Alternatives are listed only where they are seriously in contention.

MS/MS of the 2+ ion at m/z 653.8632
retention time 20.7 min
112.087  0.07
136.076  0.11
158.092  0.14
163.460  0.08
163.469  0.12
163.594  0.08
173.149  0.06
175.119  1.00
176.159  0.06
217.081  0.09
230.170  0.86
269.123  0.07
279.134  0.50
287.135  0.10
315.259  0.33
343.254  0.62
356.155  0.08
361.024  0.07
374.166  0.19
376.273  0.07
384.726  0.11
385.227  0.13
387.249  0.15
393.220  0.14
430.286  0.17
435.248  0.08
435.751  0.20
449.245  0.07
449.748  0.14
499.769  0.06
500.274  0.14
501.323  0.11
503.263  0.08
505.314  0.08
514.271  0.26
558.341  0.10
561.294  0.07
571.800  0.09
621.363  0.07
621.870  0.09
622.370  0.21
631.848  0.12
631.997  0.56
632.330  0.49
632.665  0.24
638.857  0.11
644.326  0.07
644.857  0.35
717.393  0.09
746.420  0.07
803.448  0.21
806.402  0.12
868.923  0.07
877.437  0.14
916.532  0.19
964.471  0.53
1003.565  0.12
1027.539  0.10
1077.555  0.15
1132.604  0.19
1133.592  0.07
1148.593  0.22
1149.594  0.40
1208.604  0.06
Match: [+229.1629]-LSAGSTGLSER, probability 99%
Formula: C51[13C]4H96N15[15N]O20
Calculated monoisotopic mass: 1305.7091 Da
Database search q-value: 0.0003
Observed mass: 1305.712 Da
Peptide ends: one end was not made by the enzyme
Order taken from the database: S5-T6
Peak annotations: 175.119 is y1, 230.170 is tag ion, 343.254 is b1, 964.471 is y10, 644.857 is precursor-18^2+, 315.259 is a1, 803.448 is b7, 1132.604 is b10, 374.166 is y3-17, 916.532 is b8, 430.286 is b2, 877.437 is y9, 158.092 is y1-17, 1003.565 is b9, 806.402 is y8, 501.323 is b3, 287.135 is y2-17, 558.341 is b4, 217.081 is internal SE, 644.326 is y6-18, 561.294 is y5, 746.420 is b6, 112.087 is imm. R-17

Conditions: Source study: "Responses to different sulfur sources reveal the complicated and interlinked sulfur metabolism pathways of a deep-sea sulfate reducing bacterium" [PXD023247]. Organism of origin: Oceanidesulfovibrio marinus. Conditions of this sample: run type: fraction series; strain: CS1; material: cells. Digestion enzyme: trypsin. These are HCD spectra acquired on Q Exactive Plus.